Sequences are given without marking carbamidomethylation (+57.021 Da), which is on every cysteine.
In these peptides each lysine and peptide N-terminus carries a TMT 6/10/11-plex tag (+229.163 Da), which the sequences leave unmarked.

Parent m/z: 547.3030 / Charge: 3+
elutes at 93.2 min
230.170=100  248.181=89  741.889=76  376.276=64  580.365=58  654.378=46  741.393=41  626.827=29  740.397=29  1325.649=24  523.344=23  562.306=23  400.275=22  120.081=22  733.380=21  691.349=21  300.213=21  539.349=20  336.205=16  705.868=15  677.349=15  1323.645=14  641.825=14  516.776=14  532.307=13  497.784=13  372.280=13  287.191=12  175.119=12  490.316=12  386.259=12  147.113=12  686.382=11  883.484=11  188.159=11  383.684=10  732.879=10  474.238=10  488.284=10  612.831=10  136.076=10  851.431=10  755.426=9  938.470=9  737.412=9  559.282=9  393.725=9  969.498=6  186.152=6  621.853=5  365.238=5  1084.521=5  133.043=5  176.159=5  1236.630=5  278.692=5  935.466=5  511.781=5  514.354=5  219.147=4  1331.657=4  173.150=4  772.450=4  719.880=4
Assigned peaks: 376.276 y1 +K, 523.344 y2 +F, 580.365 y3 +G, 740.397 y4 +C, 969.498 y6 +TQ, 1084.521 y7 +D, 287.191 b1 +G, 400.275 b2 +I, 278.692 b3++ +R, 336.205 b4++ +D, 772.450 b5 +T, 559.282 b8++ +QCG, 851.431 y5-NH3, 539.349 b3-NH3, 654.378 b4-NH3, 755.426 b5-NH3, 883.484 b6-NH3, 372.280 a2, 120.081 immonium F, 133.043 immonium C(cam), 230.170 intact tag
Peptide: GIRDTQCGFK (high)
Precursor mass error: -2.8 ppm
Explained intensity: 43%
Bonds covered: 9 of 9
Neutral mass: 1638.887 Da
Order not shown by the fragments: none

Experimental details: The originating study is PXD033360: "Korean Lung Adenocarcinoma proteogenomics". Sample from Homo sapiens. Sample conditions: material: lung tissue; clinical group: never-smoker lung adenocarcinoma without EGFR or ALK alteration; extract: tryptic peptides, high-pH reversed-phase fraction, global proteome; fraction: 5. Protease used: trypsin. Measured on Q Exactive (HCD).